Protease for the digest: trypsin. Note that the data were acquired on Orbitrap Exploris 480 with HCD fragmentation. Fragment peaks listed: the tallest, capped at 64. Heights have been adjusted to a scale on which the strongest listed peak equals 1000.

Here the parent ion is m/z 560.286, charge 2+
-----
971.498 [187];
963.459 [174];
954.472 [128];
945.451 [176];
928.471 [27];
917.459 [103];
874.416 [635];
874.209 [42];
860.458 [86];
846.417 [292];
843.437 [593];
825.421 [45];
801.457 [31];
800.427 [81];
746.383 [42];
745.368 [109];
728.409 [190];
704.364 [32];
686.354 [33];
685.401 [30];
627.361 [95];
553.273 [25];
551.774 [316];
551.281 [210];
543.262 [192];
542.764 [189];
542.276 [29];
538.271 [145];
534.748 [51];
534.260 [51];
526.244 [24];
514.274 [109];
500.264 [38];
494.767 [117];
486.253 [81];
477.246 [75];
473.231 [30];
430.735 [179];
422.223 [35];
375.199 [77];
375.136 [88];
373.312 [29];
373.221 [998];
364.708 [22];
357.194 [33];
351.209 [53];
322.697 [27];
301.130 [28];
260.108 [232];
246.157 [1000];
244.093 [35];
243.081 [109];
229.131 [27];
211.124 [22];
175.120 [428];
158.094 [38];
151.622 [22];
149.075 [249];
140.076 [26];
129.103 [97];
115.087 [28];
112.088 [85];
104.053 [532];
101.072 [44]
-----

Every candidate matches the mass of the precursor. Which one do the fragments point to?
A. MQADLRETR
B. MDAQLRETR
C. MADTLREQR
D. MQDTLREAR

MQDTLREAR (D). Matched b and y fragment ions: 7 for A, 4 for B, 5 for C and 14 for D.

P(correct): 0.99
Explained peaks: {"101.072": "imm. Q", "104.053": "imm. M", "112.088": "imm. R-NH3", "158.094": "y1-NH3", "175.120": "y1", "229.131": "y2-NH3", "243.081": "b2-NH3", "244.093": "internal-QD", "246.157": "y2", "260.108": "b2", "322.697": "y5(2+)", "357.194": "y3-H2O", "364.708": "y6-NH3(2+)", "373.221": "y6(2+)", "375.136": "b3", "375.199": "y3", "422.223": "y7-NH3(2+)", "430.735": "y7(2+)", "473.231": "b8(2+)", "486.253": "y8-NH3(2+)", "494.767": "y8(2+)", "514.274": "y4-NH3", "551.281": "precursor-H2O(2+)", "551.774": "precursor-NH3(2+)", "627.361": "y5-NH3", "728.409": "y6-NH3", "745.368": "b6", "843.437": "y7-NH3", "846.417": "a7", "860.458": "y7", "874.416": "b7", "917.459": "a8", "945.451": "b8", "971.498": "y8-NH3"}